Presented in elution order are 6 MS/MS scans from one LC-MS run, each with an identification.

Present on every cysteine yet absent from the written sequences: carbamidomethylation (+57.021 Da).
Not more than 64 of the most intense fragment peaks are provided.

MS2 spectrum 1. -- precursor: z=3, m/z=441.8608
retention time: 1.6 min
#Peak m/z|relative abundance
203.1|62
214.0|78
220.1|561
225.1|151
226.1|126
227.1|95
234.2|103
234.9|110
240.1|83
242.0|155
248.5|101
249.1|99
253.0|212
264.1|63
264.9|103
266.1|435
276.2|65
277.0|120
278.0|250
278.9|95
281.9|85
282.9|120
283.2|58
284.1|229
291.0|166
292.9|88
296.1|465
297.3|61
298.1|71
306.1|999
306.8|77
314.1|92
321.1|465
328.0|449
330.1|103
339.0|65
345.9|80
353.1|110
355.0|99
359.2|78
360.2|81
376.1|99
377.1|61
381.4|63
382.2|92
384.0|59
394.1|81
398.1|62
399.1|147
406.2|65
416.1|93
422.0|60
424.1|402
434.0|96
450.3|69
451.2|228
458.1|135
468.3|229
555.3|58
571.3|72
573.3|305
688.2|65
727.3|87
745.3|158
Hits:
- HQQGQGDDSSHK (99%)
PTMs: none; Molecular formula: C51H78N20O22; Calculated mass: 1322.5600 Da; Intensity explained: 19%; Source protein: Dual specificity tyrosine-phosphorylation-regulated kinase 1A (DYRK1A, Q13627); Taxon: Homo sapiens
Labelled peaks:
b2: 266.1
y5: 573.3
y2: 284.1
b4: 451.2
y7: 745.3
y4: 458.1
b2-NH3 or y7³⁺: 249.1
b7²⁺ or b3-H2O: 376.1
b3: 394.1
y6: 688.2
y5-H2O: 555.3

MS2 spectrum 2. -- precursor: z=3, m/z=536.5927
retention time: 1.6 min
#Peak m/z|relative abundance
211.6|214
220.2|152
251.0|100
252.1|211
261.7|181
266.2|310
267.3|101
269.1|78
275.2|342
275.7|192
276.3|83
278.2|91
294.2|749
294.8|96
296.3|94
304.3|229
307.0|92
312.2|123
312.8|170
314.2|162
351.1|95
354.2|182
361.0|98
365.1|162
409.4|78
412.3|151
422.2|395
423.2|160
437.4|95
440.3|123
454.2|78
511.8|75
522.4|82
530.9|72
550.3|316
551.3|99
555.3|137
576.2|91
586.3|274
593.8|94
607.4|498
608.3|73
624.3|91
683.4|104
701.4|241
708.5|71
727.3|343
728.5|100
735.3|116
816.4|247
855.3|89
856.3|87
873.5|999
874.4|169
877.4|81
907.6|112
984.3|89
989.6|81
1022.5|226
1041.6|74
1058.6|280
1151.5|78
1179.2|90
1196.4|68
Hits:
- RHQQGQGDDSSHKK (99%)
PTMs: none; Molecular formula: C63H102N26O24; Calculated mass: 1606.7560 Da; Intensity explained: 63%; Source protein: Dual specificity tyrosine-phosphorylation-regulated kinase 1A (DYRK1A, Q13627); Taxon: Homo sapiens
Labelled peaks:
y8: 873.5
b2: 294.2
b5: 607.4
b3: 422.2
y2: 275.2
b4: 550.3
a2: 266.2
y10: 1058.6
y5: 586.3
y7: 816.4
y6: 701.4
b5²⁺: 304.3
b9: 1022.5
b3²⁺: 211.6
b4²⁺: 275.7
y8 M+1: 874.4
y3: 412.3
b10²⁺: 555.3
b6: 735.3
y6-H2O: 683.4
b4 M+1: 551.3
y8²⁺: 437.4
y11²⁺: 593.8
b8²⁺: 454.2
b9²⁺: 511.8
y10-NH3: 1041.6
b5 M+1: 608.3
p-H2O³⁺: 530.9
b11: 1196.4

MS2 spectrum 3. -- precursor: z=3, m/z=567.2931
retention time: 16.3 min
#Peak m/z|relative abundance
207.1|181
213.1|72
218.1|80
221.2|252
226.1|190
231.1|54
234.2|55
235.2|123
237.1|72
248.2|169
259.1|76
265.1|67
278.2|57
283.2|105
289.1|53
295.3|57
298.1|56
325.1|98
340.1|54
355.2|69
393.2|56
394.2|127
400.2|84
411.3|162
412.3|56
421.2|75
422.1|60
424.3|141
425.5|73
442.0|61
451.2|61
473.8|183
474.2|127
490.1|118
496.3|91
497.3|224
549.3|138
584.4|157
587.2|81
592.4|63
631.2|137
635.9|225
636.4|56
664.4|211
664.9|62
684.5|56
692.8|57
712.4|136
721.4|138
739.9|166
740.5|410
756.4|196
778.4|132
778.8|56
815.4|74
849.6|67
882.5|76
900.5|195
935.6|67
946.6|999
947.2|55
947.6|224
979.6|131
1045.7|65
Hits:
- GSGGGGGPQVPHQSPPKR (99%)
PTMs: none; Molecular formula: C71H114N26O23; Calculated mass: 1698.8550 Da; Intensity explained: 36%; Source protein: Protein FAM53C (FAM53C, Q9NYF3); Taxon: Homo sapiens
Labelled peaks:
y8: 946.6
y11²⁺: 635.9
y4: 497.3
y12²⁺: 664.4
y8²⁺: 473.8
y5: 584.4
y14²⁺: 721.4
y6: 712.4
y16²⁺: 778.4
y3: 400.2
y10²⁺: 587.2
b4: 259.1
b6-H2O: 355.2
y7: 849.6
y9: 1045.7
b5-H2O: 298.1

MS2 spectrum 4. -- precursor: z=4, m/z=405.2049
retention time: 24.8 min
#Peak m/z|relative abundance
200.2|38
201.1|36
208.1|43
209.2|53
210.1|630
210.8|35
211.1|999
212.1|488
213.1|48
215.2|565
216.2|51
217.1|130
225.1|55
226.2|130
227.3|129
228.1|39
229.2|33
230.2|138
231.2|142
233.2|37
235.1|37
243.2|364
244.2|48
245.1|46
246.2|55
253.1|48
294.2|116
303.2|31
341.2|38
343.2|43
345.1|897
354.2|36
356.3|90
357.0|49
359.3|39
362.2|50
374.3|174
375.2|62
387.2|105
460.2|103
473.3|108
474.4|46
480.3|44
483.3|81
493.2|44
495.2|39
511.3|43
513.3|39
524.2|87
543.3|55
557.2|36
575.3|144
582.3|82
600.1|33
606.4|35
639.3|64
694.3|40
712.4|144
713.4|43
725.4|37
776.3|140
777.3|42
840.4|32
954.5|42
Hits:
- LLELMNKHDTEM[+15.9949]K (90%)
PTMs: oxidation on M12; Molecular formula: C68H116N18O23S2; Calculated mass: 1616.7902 Da; Intensity explained: 11%; Source protein: Dual specificity tyrosine-phosphorylation-regulated kinase 1A (DYRK1A, Q13627); Taxon: Homo sapiens
Labelled peaks:
y9²⁺: 575.3
y6: 776.3
y2: 294.2
b3: 356.3
y4: 524.2
b5-H2O: 582.3
y5: 639.3
b2-H2O: 209.2
y6 M+1: 777.3

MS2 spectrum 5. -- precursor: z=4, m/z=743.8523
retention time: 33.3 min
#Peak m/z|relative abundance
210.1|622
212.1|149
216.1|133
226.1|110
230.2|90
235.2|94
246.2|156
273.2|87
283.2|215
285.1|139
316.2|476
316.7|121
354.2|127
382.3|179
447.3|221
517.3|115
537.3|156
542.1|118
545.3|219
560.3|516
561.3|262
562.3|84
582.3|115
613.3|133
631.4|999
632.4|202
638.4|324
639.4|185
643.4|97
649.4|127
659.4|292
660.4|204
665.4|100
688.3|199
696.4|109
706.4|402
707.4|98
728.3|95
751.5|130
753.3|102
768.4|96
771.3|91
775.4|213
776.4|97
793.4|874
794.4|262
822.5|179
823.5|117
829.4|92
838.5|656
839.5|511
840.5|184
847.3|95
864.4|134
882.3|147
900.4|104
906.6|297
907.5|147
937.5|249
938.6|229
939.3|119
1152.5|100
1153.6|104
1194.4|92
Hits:
- GPQVYTM[+15.9949]APPKEEM[+15.9949]TQSQVSITCMVK (99%)
PTMs: oxidation on M7 and oxidation on M14; Molecular formula: C125H206N32O43S4; Calculated mass: 2971.3799 Da; Intensity explained: 30%
Labelled peaks:
b7: 793.4
y7: 838.5
y5: 638.4
b7 M+1: 794.4
y8: 937.5
b5: 545.3
b3: 283.2
b7-H2O: 775.4
b4: 382.3
y4: 537.3
y2: 246.2
b8: 864.4
y6: 751.5
a5: 517.3
y10: 1152.5
y14²⁺: 829.4

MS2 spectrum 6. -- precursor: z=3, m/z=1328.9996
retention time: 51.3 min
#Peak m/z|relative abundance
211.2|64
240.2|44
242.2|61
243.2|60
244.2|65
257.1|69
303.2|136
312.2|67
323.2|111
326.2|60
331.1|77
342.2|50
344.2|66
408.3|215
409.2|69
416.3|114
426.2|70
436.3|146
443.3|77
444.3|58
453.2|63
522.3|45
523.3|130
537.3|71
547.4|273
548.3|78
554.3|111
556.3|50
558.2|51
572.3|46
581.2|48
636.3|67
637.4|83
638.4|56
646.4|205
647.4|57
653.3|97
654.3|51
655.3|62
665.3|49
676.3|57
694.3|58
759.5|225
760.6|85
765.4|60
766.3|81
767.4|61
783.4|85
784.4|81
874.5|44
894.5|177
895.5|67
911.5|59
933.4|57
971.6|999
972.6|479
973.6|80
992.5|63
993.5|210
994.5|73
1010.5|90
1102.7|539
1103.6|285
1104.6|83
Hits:
- QPNISDQQVSALSYSDQIQQPLTNQVMPDIVMLQR (90%)
PTMs: none; Molecular formula: C170H278N48O58S2; Calculated mass: 3983.9721 Da; Intensity explained: 70%; Source protein: Dual specificity tyrosine-phosphorylation-regulated kinase 1A (DYRK1A, Q13627); Taxon: Homo sapiens
Labelled peaks:
y8: 971.6
y9: 1102.7
y8 M+1: 972.6
y9 M+1: 1103.6
y4: 547.4
y6: 759.5
b9-NH3: 993.5
y5: 646.4
b8-NH3: 894.5
b4-NH3: 436.3
y2: 303.2
b5-NH3: 523.3
y3: 416.3
b3-NH3: 323.2
b9: 1010.5
b7: 783.4
y6 M+1: 760.6
b6-H2O: 637.4
b7-NH3: 766.3
y4 M+1: 548.3
b9-NH3 M+1: 994.5
a3: 312.2
b8-NH3 M+1: 895.5
b4: 453.2
b9-H2O: 992.5
b6: 655.3
b7-H2O: 765.4
b8: 911.5
y5 M+1: 647.4
b5-H2O: 522.3
y7: 874.5

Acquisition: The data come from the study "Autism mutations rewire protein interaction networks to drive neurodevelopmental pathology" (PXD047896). The sample under study is from Homo sapiens. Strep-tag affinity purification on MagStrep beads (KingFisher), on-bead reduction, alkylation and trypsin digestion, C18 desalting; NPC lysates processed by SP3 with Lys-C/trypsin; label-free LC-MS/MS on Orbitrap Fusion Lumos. Conditions of this sample: method: Orbitrap Fusion Lumos, label-free. The protease used was trypsin. Acquired with HCD fragmentation. MS2 resolution: low (0.5 m/z tolerance).